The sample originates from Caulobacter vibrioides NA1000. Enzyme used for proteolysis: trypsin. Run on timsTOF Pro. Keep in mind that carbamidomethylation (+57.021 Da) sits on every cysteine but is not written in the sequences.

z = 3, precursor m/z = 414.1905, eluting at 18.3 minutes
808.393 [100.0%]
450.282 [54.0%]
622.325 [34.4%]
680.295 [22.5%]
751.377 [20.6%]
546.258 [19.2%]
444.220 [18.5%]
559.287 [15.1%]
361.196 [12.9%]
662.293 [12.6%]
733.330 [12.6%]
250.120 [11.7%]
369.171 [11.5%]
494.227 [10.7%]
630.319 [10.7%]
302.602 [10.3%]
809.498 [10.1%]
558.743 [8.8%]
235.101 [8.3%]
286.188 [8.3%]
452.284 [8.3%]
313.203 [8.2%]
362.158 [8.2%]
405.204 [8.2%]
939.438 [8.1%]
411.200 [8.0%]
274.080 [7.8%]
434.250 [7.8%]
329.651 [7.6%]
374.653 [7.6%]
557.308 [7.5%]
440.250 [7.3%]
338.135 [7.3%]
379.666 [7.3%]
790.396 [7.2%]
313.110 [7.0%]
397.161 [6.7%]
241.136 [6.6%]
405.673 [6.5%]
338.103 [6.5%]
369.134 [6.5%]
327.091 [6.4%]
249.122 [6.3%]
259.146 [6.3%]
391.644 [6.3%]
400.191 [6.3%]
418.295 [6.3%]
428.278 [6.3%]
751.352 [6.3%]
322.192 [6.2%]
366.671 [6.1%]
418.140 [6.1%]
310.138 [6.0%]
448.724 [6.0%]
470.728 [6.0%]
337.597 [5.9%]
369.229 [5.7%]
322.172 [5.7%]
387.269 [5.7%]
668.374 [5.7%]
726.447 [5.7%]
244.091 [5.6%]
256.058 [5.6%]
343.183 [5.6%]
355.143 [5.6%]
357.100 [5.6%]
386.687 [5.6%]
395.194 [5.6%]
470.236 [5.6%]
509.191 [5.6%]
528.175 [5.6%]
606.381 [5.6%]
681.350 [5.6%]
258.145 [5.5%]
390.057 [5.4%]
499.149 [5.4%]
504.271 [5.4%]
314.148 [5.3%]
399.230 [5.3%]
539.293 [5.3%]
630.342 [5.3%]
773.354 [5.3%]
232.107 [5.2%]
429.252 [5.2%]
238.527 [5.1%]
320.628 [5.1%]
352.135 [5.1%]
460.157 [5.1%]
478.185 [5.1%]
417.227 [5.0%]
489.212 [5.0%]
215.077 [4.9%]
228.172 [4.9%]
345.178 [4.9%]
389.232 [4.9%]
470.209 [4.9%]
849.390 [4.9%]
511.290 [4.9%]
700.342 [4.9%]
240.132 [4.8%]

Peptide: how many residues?
11 residues in total.

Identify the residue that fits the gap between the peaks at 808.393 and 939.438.
The step is 131.045; methionine (M) has residue mass 131.040 and matches it.

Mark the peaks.
244.091 int. GEG
286.188 y2-NH3
450.282 y3
622.325 y5
751.377 y6
790.396 y7-H2O
808.393 y7
939.438 y8

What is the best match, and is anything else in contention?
{"AETMGEGDFRK": 0.99}

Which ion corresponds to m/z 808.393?
The signal at m/z 808.393 is annotated y7: the last 7 residues (GEGDFRK), charge 1+.

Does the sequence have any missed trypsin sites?
1 found, after R10.

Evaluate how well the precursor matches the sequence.
Computed m/z 414.1924, giving -4.6 ppm error.

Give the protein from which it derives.
Aldo/keto reductase family protein (CCNA_03097, A0A0H3CCD3), residues 222 to 232.